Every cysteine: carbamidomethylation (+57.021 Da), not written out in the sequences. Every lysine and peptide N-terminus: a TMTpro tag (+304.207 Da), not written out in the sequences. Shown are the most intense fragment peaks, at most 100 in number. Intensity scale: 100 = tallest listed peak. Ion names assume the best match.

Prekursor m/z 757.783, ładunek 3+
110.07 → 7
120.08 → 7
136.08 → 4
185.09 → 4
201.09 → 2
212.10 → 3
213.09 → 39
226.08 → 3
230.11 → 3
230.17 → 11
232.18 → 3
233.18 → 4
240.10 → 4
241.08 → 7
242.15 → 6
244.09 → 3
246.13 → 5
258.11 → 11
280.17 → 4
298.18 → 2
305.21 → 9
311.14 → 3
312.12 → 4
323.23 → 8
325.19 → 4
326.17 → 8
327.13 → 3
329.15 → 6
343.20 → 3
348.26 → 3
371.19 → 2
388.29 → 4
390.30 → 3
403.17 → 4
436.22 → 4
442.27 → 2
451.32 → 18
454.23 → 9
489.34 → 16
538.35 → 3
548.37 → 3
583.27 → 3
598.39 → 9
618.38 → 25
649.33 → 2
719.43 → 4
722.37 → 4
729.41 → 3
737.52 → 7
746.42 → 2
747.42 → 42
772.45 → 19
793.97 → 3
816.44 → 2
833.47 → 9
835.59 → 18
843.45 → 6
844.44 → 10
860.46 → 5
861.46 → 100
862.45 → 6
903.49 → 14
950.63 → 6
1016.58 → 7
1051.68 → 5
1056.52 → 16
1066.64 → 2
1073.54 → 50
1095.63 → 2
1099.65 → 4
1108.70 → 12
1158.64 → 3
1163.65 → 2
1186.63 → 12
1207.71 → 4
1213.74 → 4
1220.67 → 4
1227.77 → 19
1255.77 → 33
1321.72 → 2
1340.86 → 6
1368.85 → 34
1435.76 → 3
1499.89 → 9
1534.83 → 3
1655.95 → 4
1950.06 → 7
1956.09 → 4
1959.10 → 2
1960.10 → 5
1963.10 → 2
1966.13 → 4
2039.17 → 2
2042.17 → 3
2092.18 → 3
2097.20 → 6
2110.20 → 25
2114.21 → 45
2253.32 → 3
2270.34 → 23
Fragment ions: 451.32 [y1], 598.39 [y2], 772.45 [y4], 903.49 [y5], 1016.58 [y6], 1163.65 [y7], 1220.67 [y8], 1321.72 [y9], 1435.76 [y10], 1534.83 [y11], 737.52 [b1], 950.63 [b3], 1051.68 [b4], 1108.70 [b5], 1255.77 [b6], 1368.85 [b7], 1499.89 [b8], 793.97 [b9++], 1655.95 [b10-H2O], 1227.77 [a6], 1340.86 [a7], 120.08 [F immonium], 305.21 [whole tag]
Candidate peptides:
1) KVNTGFLMSSFK [confident]
Modifications: only the fixed ones; Formula: C86[13C]21H174N18[15N]6O26S; Calculated mass: 2270.3278 Da; Share of listed intensity explained: 25%; Cleavages seen: 11 of 11; Precursor neutral mass: 2270.327 Da; Order not shown by the fragments: none

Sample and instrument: Origin (species): Rattus norvegicus. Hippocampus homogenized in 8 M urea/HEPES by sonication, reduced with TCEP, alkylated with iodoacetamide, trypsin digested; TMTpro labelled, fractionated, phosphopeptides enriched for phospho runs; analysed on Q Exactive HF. Protease: trypsin. For these measurements the instrument was Q Exactive HF.